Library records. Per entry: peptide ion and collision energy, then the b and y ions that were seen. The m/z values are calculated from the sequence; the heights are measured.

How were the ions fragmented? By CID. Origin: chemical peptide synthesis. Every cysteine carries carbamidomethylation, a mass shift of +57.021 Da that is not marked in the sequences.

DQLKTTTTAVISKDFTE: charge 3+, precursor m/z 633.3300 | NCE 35
244.093	30 b2
249.108	60 y2
357.177	30 b3
396.177	10 y3
420.211	70 y7++
445.235	30 b8++
469.745	50 y8++
480.753	160 b9++
485.272	50 b4
505.264	30 y9++
511.203	50 y4
530.288	330 b10++
555.787	30 y10++
586.320	280 b5
606.311	40 y11++
639.298	190 y5
687.367	10 b6
694.393	90 b13++
726.330	370 y6
751.907	60 b14++
771.406	20 y14++
788.415	20 b7
825.441	500 b15++
827.949	40 y15++
839.415	290 y7
875.965	999 b16++
889.463	30 b8
938.483	60 y8
960.500	130 b9
1059.568	130 b10

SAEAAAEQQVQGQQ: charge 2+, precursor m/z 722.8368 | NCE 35
275.135	64 y2
288.119	64 b3
332.156	193 y3
359.156	161 b4
430.193	387 b5
460.215	483 y4
501.230	709 b6
559.283	483 y5
630.273	580 b7
687.342	902 y6
758.332	322 b8
815.401	580 y7
886.390	322 b9
944.443	934 y8
985.458	967 b10
1015.480	322 y9
1086.517	258 y10
1113.517	999 b11
1157.555	226 y11
1170.539	193 b12
1298.597	451 b13

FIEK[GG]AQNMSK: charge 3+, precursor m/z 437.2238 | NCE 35
147.113	30 y1
234.145	210 y2
240.118	10 y4++
261.160	390 b2
304.147	30 y5++
316.674	60 b4++
339.666	40 y6++
352.192	110 b5++
365.185	80 y3
390.202	70 b3
416.222	180 b6++
460.735	140 y7++
473.243	30 b7++
479.228	310 y4
525.256	999 y8++
538.763	40 b8++
581.798	160 y9++
582.279	190 b9++
607.287	170 y5
632.340	30 b4
678.324	90 y6
703.377	30 b5

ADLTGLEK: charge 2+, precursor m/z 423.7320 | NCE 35
147.113	53 y1
187.071	346 b2
276.155	40 y2
300.155	186 b3
330.700	173 y6++
388.213	27 y7++
389.239	27 y3
401.203	173 b4
446.261	453 y4
547.309	613 y5
571.309	27 b6
660.393	999 y6
700.351	53 b7
775.420	93 y7

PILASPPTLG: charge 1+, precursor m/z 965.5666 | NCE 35
387.224	40 y4
482.297	20 b5
484.277	999 y5
571.309	150 y6
579.350	40 b6
642.346	30 y7
755.430	40 y8
777.451	100 b8
890.535	759 b9

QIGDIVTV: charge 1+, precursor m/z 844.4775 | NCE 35
414.198	70 b4
527.282	270 b5
603.335	20 y6
626.351	999 b6
727.398	589 b7